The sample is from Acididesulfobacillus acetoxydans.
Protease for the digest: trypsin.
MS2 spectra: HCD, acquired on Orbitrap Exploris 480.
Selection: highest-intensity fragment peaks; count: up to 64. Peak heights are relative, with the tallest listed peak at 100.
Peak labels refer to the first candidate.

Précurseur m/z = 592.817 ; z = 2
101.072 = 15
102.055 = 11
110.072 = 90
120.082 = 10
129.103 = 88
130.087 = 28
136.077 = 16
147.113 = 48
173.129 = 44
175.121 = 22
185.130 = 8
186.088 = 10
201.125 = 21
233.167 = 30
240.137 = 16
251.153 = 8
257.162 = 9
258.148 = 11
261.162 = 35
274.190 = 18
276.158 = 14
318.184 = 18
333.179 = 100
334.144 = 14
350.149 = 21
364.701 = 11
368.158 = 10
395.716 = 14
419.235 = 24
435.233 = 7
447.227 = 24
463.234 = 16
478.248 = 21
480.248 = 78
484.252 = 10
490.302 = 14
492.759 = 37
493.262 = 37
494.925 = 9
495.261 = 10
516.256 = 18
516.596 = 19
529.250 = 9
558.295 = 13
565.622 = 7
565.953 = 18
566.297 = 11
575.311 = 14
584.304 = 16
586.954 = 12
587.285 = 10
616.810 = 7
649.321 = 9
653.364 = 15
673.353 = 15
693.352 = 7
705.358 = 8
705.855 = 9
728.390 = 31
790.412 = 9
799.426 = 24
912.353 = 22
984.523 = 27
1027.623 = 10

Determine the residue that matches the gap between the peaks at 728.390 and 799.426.
The match is alanine (A): gap 71.036, residue mass 71.037.

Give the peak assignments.
175.121 is y1 +R | 478.248 is y4 +TMA | 728.390 is y6 +HL | 364.701 is y6^2 | 799.426 is y7 +A | 984.523 is y9 +GQ | 492.759 is y9^2 | 201.125 is b2 +SI | 258.148 is b3 +G | 484.252 is y9-NH3^2 | 240.137 is b3-H2O | 395.716 is b8-H2O^2 | 173.129 is a2 | 584.304 is precursor-NH3^2 | 101.072 is immonium Q | 110.072 is immonium H | 493.262 is y9^2 isotope

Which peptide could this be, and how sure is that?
{"SIGQAHLTMAR": "almost certain"}

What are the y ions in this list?
y1, y4, y6, y7 and y9.

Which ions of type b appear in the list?
b2 and b3.